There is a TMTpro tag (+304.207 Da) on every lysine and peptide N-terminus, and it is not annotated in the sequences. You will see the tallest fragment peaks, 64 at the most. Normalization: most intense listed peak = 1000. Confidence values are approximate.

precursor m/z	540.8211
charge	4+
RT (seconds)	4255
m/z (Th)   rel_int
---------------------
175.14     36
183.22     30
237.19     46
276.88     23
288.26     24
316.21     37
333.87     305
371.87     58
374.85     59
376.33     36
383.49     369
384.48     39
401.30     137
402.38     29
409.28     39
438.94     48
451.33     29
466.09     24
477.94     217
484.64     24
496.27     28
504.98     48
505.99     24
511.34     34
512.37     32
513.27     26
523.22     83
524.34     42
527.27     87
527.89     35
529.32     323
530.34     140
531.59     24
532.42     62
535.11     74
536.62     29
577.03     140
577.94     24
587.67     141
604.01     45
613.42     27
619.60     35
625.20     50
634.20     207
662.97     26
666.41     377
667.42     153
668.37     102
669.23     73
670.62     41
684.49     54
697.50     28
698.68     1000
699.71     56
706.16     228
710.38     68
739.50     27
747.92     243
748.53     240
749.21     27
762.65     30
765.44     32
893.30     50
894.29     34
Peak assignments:
175.14 → y1
288.26 → y2
333.87 → y5^2
376.33 → b1
383.49 → y6^2
401.30 → y3
402.38 → y3 iso1
477.94 → b6^2
504.98 → y8^2
527.27 → b7^2
529.32 → y4
530.34 → y4 iso1
577.03 → b8^2
587.67 → b13^3
604.01 → y10^2
634.20 → b9^2
666.41 → y5
667.42 → y5 iso1
698.68 → b10^2
747.92 → b11^2
765.44 → y6
Sequence: APIRPDVVNEVHQLLR - 99%
Mods: only the fixed ones; Molecular formula: C90[13C]7H163N27[15N]2O26; Calculated monoisotopic mass: 2159.2500 Da; Error: +2.5 ppm; Backbone bonds with an ion: 11 of 15; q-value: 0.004; Measured neutral mass: 2159.255 Da

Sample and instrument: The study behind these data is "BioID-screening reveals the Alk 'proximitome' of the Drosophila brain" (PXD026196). This one is from Drosophila melanogaster. The study maps proteins in proximity to the receptor tyrosine kinase Alk in the Drosophila larval brain by in vivo proximity labelling with BirA*, TurboID and miniTurbo fused to endogenous Alk via CRISPR/Cas9 knock-in. Biotinylated proteins were enriched on streptavidin and quantified by multiplexed TMTpro LC-MS/MS against control brains. Sample conditions: material: larval brain; extract: streptavidin pull-down of biotinylated proteins. Protease used: trypsin. Acquisition: CID on Orbitrap Fusion Lumos. Expect fragment mass errors of up to 0.5 m/z.